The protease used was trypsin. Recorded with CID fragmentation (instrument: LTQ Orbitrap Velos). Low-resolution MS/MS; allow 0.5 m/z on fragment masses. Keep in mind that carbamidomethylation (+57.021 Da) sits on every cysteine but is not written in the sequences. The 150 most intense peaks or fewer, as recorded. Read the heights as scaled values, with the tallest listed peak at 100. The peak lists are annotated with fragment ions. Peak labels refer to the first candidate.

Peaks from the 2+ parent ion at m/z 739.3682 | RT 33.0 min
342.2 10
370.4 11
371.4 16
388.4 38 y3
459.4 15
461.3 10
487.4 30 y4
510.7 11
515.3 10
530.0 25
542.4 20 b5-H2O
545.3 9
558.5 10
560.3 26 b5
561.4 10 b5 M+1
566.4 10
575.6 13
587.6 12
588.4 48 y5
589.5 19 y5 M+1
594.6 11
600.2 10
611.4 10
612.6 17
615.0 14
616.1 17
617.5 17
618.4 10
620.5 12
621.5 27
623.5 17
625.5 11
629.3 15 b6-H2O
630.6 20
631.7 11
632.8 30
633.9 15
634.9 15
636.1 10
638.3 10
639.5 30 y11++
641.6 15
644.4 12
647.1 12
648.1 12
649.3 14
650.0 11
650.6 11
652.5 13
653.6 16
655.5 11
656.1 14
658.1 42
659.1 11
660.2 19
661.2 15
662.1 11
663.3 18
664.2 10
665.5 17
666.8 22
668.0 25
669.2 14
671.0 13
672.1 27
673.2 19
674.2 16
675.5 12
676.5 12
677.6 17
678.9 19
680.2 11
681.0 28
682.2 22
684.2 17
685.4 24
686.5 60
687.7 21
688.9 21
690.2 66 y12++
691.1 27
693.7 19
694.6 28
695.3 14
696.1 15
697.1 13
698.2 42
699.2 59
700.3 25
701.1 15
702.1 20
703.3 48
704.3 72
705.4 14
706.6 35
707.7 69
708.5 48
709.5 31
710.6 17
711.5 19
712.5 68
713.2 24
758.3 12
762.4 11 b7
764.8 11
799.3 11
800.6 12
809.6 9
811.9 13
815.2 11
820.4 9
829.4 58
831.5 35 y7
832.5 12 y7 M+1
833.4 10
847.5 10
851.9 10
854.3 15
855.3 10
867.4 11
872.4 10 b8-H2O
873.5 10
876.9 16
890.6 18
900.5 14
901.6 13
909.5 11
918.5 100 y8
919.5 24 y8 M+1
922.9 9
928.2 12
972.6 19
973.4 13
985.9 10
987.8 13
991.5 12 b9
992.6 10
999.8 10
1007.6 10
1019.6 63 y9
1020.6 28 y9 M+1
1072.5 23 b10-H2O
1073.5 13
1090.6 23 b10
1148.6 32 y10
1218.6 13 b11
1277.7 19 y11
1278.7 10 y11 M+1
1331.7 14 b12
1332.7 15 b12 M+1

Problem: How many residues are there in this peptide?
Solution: It has 13 residues.

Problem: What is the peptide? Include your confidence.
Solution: VTEETSDQTVQLK
Est. probability: 0.90

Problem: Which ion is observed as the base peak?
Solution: Peak at m/z 918.5, assigned y8: the last 8 residues (SDQTVQLK), charge 1+.

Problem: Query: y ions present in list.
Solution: y3, y4, y5, y7, y8, y9, y10, y11 and y12.

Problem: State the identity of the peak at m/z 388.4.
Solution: m/z 388.4 is due to y3, that is, the last 3 residues (QLK), charge 1+.